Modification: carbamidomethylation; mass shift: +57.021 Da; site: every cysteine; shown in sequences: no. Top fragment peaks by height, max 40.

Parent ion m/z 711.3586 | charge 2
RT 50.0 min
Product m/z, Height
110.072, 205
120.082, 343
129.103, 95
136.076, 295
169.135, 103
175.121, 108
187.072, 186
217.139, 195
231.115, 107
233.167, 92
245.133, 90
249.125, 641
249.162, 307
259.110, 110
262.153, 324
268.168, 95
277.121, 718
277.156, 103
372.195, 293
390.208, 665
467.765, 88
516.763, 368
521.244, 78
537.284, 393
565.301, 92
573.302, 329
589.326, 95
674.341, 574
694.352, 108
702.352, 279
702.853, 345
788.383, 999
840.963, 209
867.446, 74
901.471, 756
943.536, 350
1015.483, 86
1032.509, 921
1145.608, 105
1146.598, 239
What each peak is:
  175.121 y1
  537.284 y4
  674.341 y5
  788.383 y6
  901.471 y7
  516.763 y8^2+
  1145.608 y9
  573.302 y9^2+
  277.121 b2
  390.208 b3
  521.244 b4
  1032.509 b8
  259.110 b2-H2O
  372.195 b3-H2O
  1015.483 b8-NH3
  249.125 a2
  702.352 prec-H2O^2+
  702.853 prec-NH3^2+
  217.139 internal IM-CO
  245.133 internal IM
  110.072 Imm-H
  120.082 Imm-F
Suggested sequence: EFIMLNHFSQR
Est. probability: 0.99
Alternatives: none close
Intensity explained: 74%; Bonds covered: 8 of 10; Observed mass: 1420.703 Da; Order not fixed by the main ion series: E1-F2, S9-Q10

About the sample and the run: The sample is from Homo sapiens. Fragmentation by HCD.